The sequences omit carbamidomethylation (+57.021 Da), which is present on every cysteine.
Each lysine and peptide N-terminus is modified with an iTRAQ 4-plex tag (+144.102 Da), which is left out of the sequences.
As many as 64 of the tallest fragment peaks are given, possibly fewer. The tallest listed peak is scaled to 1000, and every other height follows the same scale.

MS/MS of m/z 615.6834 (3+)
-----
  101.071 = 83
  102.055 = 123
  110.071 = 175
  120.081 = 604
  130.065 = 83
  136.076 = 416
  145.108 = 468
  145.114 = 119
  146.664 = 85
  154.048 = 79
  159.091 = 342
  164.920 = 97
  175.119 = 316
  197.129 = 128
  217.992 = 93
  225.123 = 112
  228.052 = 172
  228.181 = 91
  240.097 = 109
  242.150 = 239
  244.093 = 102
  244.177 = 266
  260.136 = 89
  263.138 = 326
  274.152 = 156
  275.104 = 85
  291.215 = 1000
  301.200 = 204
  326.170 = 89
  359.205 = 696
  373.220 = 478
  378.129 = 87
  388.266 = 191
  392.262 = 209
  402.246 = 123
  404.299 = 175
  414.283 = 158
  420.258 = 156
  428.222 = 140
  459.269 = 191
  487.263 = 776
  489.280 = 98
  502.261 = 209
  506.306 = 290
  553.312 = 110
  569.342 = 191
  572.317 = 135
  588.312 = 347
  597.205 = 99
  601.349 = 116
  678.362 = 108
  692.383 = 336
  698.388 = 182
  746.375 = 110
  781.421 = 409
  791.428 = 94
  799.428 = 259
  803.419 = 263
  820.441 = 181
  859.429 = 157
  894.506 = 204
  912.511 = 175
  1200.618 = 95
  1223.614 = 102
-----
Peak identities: 291.215: y(1) +K | 392.262: y(2) +T | 506.306: y(3) +N | 692.383: y(4) +W | 820.441: y(5) +Q | 274.152: b(1) +E | 373.220: b(2) +V | 569.342: b(4) +PV | 698.388: b(5) +E | 799.428: b(6) +T | 912.511: b(7) +L | 489.280: y(3)-17 | 803.419: y(5)-17 | 781.421: b(6)-18 | 894.506: b(7)-18 | 326.170: internal PVE | 101.071: imm(Q) | 102.055: imm(E) | 159.091: imm(W) | 145.108: whole tag
Sequences that fit:
* EVPVETLLQWNTK (99%)
Modified residues: only the fixed ones
Error: -0.2 ppm
Share of listed intensity explained: 40%
Backbone bonds with an ion: 11 of 12
From protein: Nesprin-2 (Syne2, Q6ZWQ0)
Organism: Mus musculus
Precursor neutral mass: 1844.028 Da
Stretches of unproven order: P3-V4

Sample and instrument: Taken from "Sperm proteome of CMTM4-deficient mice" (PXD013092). The sample was sourced from Mus musculus. Sample conditions: material: sperm; itraq mix: Cmtm4 knockout and wild type. The proteins had been digested by trypsin. The mass spectrometer used for acquisition was Q Exactive.